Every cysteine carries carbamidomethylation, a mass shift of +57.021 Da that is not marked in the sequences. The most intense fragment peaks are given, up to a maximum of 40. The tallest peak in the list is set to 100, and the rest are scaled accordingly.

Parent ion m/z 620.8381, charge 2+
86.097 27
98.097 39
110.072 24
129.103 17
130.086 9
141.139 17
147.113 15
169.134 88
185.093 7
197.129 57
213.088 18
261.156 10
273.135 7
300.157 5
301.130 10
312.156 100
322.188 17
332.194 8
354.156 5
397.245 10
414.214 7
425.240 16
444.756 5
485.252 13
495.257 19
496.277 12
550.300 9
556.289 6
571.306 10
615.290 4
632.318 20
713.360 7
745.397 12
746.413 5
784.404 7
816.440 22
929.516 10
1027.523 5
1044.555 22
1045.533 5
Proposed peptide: (+26)-VADIALHYANK
Estimated confidence: 65%
Other candidates: n/a
Assignments: {"y1+ +K": 147.113, "y2+ +N": 261.156, "y3+ +A": 332.194, "y4+ +Y": 495.257, "y5+ +H": 632.318, "y6+ +L": 745.397, "y7+ +A": 816.440, "y8+ +I": 929.516, "y9+ +D": 1044.555, "b2+ +(+26)-VA": 197.129, "b3+ +D": 312.156, "b4+ +I": 425.240, "b5+ +A": 496.277, "b7+ +LH": 746.413, "y1-H2O+": 129.103, "y1-NH3+": 130.086, "y5-NH3+": 615.290, "y9-NH3+": 1027.523, "a1+": 98.097, "a2+": 169.134, "a4+": 397.245, "internal HY-CO": 273.135, "internal ADI": 300.157, "internal HY": 301.130, "internal ALH": 322.188, "internal LHY": 414.214, "internal ALHY": 485.252, "L/I immonium": 86.097, "H immonium": 110.072}

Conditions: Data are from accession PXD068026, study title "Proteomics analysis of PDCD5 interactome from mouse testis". Species of origin: Mus musculus. Sample conditions: material: testis; genotype: wild type; extract: PDCD5 immunoprecipitate. Proteins were proteolysed with trypsin. Recorded on Q Exactive Plus. These are deconvoluted peaks, so an ion of higher charge, the precursor included, can appear at its 1+ m/z.